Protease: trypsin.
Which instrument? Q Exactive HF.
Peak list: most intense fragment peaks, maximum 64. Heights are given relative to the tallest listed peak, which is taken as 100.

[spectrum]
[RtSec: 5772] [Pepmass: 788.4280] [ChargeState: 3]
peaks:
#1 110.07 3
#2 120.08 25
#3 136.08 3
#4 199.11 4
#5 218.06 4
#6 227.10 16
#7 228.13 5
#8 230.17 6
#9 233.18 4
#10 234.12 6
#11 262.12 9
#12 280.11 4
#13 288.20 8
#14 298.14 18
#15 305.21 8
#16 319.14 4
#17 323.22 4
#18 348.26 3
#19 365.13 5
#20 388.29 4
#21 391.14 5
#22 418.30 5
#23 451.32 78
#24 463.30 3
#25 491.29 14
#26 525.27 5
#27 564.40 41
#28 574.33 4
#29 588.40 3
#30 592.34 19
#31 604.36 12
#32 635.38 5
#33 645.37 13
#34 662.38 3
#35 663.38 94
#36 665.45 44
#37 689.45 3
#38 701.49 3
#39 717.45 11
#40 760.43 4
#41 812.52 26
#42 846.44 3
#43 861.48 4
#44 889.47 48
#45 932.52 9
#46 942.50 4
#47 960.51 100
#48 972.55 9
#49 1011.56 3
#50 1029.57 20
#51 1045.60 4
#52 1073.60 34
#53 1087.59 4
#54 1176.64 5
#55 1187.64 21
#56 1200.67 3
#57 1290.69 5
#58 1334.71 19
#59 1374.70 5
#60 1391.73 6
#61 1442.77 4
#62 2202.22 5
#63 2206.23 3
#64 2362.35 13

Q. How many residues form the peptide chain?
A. The peptide has 15 residues.

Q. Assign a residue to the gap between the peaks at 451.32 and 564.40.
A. That is a gap of 113.08, so it matches leucine or isoleucine (L/I) (residue mass 113.08).

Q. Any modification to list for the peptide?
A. Yes - a TMTpro tag on the N-terminus, carbamidomethylation on C11 and a TMTpro tag on K15.

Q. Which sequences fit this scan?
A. [+304.2071]-WTAPEAINFGC[+57.0215]FTIK[+304.2071], almost certain, 99%

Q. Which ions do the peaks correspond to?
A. y1 (451.32), y2 (564.40), y3 (665.45), y4 (812.52), y5 (972.55), y6 (1029.57), y7 (1176.64), y8 (1290.69), b1 (491.29), b2 (592.34), b3 (663.38), b4 (760.43), b5 (889.47), b6 (960.51), b7 (1073.60), b8 (1187.64), b9 (1334.71), b10 (1391.73), y6-H2O (1011.56), b2-H2O (574.33), b3-H2O (645.37), b6-H2O (942.50), b10-NH3 (1374.70), a1 (463.30), a3 (635.38), a5 (861.48), a6 (932.52), a7 (1045.60), int. PE-CO (199.11), int. GC[+57.0215] (218.06), int. PE (227.10), int. IN (228.13), int. NF-CO (234.12), int. NF (262.12), int. APE (298.14), int. NFG (319.14), int. FGC[+57.0215] (365.13), int. PEAIN (525.27), imm F (120.08), intact tag (305.21)

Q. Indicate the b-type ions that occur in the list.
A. b1, b2, b3, b4, b5, b6, b7, b8, b9 and b10.

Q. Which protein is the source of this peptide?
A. Tyrosine-protein kinase Lyn (Lyn, Q07014), residues 409 to 423.